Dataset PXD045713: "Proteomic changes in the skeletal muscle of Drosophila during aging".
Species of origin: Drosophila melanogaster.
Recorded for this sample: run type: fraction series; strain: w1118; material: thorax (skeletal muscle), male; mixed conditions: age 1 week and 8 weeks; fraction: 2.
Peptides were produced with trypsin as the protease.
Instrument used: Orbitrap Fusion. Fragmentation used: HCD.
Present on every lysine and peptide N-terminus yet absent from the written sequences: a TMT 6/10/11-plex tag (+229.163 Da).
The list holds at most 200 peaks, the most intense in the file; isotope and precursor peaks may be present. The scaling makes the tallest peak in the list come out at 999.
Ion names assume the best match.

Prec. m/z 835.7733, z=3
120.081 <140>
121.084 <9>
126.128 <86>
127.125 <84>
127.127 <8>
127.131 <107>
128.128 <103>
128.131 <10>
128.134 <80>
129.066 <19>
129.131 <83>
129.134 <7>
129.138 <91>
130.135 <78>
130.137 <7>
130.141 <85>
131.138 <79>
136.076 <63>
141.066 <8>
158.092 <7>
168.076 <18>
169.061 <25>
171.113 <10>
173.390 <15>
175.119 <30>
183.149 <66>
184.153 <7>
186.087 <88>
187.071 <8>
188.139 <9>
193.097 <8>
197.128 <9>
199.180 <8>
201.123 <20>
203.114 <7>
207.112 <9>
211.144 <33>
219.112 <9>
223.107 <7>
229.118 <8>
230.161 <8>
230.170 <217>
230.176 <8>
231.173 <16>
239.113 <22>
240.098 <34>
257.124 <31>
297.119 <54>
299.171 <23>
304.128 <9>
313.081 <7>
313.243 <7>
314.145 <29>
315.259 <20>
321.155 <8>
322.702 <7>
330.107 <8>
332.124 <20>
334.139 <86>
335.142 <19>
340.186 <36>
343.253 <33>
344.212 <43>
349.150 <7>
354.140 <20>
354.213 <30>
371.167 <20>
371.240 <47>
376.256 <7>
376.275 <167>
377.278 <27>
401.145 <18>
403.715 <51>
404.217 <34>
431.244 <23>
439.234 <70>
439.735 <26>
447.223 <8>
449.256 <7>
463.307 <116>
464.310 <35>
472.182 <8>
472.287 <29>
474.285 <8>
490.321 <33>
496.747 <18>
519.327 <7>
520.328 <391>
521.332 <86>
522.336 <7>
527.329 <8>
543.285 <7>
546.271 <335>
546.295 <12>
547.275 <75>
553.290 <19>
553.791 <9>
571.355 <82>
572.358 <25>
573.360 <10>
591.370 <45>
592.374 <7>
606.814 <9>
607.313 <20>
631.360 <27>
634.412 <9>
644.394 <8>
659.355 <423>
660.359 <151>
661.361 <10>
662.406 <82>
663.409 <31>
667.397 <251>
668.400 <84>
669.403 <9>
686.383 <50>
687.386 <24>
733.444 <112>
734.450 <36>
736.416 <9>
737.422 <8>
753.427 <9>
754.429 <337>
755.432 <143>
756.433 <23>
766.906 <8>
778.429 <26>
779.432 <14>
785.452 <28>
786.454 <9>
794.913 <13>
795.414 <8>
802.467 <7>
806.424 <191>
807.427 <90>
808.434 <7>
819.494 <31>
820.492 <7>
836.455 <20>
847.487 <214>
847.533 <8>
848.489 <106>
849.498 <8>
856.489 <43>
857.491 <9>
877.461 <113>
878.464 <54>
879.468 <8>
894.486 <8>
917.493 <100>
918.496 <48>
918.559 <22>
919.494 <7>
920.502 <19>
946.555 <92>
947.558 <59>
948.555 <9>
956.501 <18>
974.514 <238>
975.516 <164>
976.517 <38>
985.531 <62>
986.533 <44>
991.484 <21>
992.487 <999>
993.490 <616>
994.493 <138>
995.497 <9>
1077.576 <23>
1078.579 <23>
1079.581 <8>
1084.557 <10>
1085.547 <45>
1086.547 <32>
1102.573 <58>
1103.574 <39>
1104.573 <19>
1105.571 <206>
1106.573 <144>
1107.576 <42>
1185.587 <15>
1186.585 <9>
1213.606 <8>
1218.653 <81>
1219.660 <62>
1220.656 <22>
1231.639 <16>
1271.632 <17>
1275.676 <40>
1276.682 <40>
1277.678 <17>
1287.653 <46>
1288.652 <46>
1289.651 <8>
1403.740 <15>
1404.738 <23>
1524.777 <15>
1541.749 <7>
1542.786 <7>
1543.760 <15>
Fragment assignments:
F immonium	120.08
F immonium iso1	121.08
tag reporter	126.13
tag reporter	127.13
tag reporter	127.13
tag reporter	127.13
tag reporter	128.13
tag reporter	128.13
tag reporter	128.13
tag reporter	129.13
tag reporter	129.13
tag reporter	129.14
tag reporter	130.14
tag reporter	130.14
tag reporter	130.14
tag reporter	131.14
Y immonium	136.08
internal GQ-CO	158.09
internal LG	171.11
internal GQ	186.09
internal AD	187.07
internal DI-CO	201.12
internal FA	219.11
internal DI	229.12
cleaved tag	230.17
cleaved tag iso1	231.17
internal QQ	257.12
internal LGQ	299.17
internal GQQ	314.15
internal FAD	334.14
internal FAD iso1	335.14
b(1)	344.21
internal QGY	349.15
internal GQQG	371.17
y(1)	376.28
y(1) iso1	377.28
b(2)	431.24
internal DIFA	447.22
y(2)	463.31
y(2) iso1	464.31
y(3)	520.33
y(3) iso1	521.33
y(3) iso2	522.34
b(3)	546.27
b(3) iso1	547.28
y(9)-H2O(2+)	606.81
a(4)	631.36
b(4)	659.36
b(4) iso1	660.36
b(4) iso2	661.36
y(4)	667.40
y(4) iso1	668.40
y(4) iso2	669.40
y(5)-H2O	736.42
y(5)-H2O iso1	737.42
y(5)	754.43
y(5) iso1	755.43
y(5) iso2	756.43
a(5)	778.43
a(5) iso1	779.43
b(5)	806.42
b(5) iso1	807.43
b(5) iso2	808.43
b(6)	877.46
b(6) iso1	878.46
b(6) iso2	879.47
y(6)	917.49
y(6) iso1	918.50
y(6) iso2	919.49
y(7)-H2O	956.50
y(7)	974.51
y(7) iso1	975.52
y(7) iso2	976.52
b(7)	992.49
b(7) iso1	993.49
b(7) iso2	994.49
b(7) iso3	995.50
a(8)	1077.58
a(8) iso1	1078.58
a(8) iso2	1079.58
y(8)-H2O	1084.56
y(8)-NH3	1085.55
y(8)-NH3 iso1	1086.55
y(8)	1102.57
y(8) iso1	1103.57
y(8) iso2	1104.57
b(8)	1105.57
b(8) iso1	1106.57
b(8) iso2	1107.58
y(9)-NH3	1213.61
b(9)	1218.65
b(9) iso1	1219.66
b(9) iso2	1220.66
b(10)	1275.68
b(10) iso1	1276.68
b(10) iso2	1277.68
y(10)	1287.65
y(10) iso1	1288.65
y(10) iso2	1289.65
b(11)	1403.74
b(11) iso1	1404.74
Ranked matches: {"NSDIFADILGQQGYSFGSK": "99%"}
Elemental formula: C107[13C]8H175N25[15N]2O35 | Matched intensity: 77% | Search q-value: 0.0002 | Protein: Cyclin-G-associated kinase (aux, Q9VMY8) | Species: Drosophila melanogaster | Precursor neutral mass: 2504.298 Da